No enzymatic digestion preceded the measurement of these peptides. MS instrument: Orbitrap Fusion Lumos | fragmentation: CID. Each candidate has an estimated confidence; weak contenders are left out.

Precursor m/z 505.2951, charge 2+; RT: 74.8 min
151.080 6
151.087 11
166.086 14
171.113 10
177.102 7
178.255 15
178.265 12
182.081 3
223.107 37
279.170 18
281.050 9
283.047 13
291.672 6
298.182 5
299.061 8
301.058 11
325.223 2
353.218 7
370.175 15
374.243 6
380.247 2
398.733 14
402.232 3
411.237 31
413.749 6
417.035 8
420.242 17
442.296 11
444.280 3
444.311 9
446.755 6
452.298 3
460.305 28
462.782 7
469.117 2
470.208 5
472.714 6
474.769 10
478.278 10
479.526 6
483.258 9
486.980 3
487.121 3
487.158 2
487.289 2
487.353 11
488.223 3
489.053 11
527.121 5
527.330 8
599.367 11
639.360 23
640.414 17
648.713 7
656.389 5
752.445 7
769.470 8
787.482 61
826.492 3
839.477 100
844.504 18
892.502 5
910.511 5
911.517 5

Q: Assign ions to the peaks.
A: 839.48 is y7 | 787.48 is b7 | 223.11 is y2 | 411.24 is y7-H2O++ | 639.36 is y5 | 844.50 is b8 | 640.41 is b6 | 420.24 is y7++ | 370.18 is y3 | 166.09 is y1 | 171.11 is b2 | 483.26 is y4 | 527.33 is b5 | 769.47 is b7-H2O | 353.22 is b4-H2O | 752.45 is y6 | 446.76 is y8-H2O++ | 413.75 is b8-H2O++ | 892.50 is y8-H2O | 911.52 is y8 isotope | 910.51 is y8 | 826.49 is b8-H2O

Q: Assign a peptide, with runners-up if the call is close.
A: VASIRLFGF
Est. probability: 0.99

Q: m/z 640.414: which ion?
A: m/z 640.414 is b6: the first 6 residues (VASIRL), charge 1+.